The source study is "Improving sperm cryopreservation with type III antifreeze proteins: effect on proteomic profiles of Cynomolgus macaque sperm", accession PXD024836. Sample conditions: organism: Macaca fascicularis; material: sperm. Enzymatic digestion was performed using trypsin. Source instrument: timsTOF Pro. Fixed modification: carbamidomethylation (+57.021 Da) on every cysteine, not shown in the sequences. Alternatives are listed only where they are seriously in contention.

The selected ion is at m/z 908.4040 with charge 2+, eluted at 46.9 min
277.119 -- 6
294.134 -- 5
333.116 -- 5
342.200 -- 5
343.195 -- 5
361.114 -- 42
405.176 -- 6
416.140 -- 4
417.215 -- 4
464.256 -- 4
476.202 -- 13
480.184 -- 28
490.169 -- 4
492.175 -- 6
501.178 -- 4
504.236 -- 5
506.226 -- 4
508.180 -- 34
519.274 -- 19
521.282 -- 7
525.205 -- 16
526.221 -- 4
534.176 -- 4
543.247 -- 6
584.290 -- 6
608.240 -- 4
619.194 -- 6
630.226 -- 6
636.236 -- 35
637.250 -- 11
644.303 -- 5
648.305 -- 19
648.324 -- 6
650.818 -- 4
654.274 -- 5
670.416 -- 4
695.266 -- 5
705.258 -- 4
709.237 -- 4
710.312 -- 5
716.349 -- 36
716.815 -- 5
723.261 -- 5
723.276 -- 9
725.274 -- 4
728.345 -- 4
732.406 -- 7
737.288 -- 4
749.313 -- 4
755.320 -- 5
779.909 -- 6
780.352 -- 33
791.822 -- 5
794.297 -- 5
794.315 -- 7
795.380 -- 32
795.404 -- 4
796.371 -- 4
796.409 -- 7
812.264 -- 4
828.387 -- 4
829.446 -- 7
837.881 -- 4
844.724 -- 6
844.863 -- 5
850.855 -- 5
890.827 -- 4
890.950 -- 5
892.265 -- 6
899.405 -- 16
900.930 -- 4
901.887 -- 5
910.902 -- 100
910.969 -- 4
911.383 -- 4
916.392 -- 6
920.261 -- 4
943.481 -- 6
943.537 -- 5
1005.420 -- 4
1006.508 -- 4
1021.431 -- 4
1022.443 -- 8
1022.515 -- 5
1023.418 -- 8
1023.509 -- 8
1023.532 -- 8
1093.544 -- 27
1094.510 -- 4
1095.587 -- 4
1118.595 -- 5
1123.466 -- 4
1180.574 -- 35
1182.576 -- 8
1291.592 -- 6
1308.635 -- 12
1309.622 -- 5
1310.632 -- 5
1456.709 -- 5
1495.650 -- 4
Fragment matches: 519.27 is y5; 648.32 is y6; 795.38 is y7; 1022.52 is y9; 1093.54 is y10; 1180.57 is y11; 1308.64 is y12; 728.35 is y13(2+); 828.39 is y15(2+); 361.11 is b3; 508.18 is b4; 636.24 is b5; 723.28 is b6; 794.32 is b7; 1021.43 is b9; 1291.59 is y12-17; 490.17 is b4-18; 705.26 is b6-18; 333.12 is a3; 480.18 is a4; 899.41 is precursor-18(2+); 405.18 is int EFQ
Matches:
1. CAEFQSANLFEGSDLK 99%
Explained intensity: 37% | Backbone bonds with an ion: 9 of 15 | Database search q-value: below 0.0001 | Precursor neutral mass: 1814.793 Da | Order not fixed by the main ion series: A2-E3, N8-L9, G12-K16